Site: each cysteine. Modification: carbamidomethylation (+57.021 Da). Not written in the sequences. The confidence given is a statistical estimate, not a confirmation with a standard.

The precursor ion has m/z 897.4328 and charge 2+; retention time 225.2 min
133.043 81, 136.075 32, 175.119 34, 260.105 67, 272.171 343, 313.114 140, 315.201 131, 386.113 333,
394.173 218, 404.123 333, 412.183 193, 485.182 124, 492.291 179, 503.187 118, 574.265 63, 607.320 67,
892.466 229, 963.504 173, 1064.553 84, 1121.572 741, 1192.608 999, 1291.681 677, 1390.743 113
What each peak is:
133.04  Imm-C(cam)
175.12  y1+
260.11  int(CV)
386.11  b3-H2O+
404.12  b3+
485.18  b4-H2O+
492.29  y4+
503.19  b4+
607.32  y5+
892.47  y7+
963.50  y8+
1064.55  y9+
1121.57  y10+
1192.61  y11+
1291.68  y12+
1390.74  y13+
Top hit: ENCVVAGTAWVDAVFR
How sure: 99%
Molecular formula: C79H120N22O24S
Mass error: -3.1 ppm
Bond coverage: 10 of 15
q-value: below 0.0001
From protein: Probable nicotinate-nucleotide pyrophosphorylase [carboxylating] (nadC, Q88PR1)
Position in protein: 49-64
Taxon: Pseudomonas putida
Precursor neutral mass: 1792.851 Da
Order not fixed by the main ion series: E1-C3, W10-V11, A13-F15

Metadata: Sampled organism(s): Pseudomonas putida KT2440. Recorded for this sample: strain: PaW85 (KT2440 isogenic); material: whole cells; genotype: wild type; medium: M9 glucose + casamino acids; time: mid-log phase. Digestion was done with trypsin. Measurements were performed with LTQ Orbitrap XL as the instrument.